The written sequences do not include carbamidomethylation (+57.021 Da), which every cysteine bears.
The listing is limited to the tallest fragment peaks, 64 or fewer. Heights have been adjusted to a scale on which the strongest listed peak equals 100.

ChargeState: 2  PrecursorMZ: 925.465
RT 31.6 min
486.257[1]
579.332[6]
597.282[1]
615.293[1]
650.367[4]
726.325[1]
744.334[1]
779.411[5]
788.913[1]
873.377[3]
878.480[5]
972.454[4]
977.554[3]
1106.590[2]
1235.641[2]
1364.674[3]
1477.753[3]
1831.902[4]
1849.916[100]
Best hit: DGTVLEEEVVEAPLGHR (99%)
Modifications: none
Molecular formula: C79H128N22O29
Monoisotopic mass: 1848.9218 Da
Explained intensity: 97%
Residues the ladder does not order: D1-T3, P13-R17
Ion assignments: [(1849.916, "precursor"), (579.332, "y5"), (878.480, "y8"), (779.411, "y7"), (972.454, "b9"), (650.367, "y6"), (977.554, "y9"), (1477.753, "y13"), (873.377, "b8"), (1364.674, "y12"), (1235.641, "y11"), (1106.590, "y10"), (597.282, "b6-H2O"), (486.257, "b5"), (788.913, "y14++"), (744.334, "b7"), (615.293, "b6"), (726.325, "b7-H2O")]

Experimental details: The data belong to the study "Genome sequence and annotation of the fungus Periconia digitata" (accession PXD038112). Sample source (organism): Periconia digitata. The digest was prepared with trypsin. The instrument was timsTOF Pro.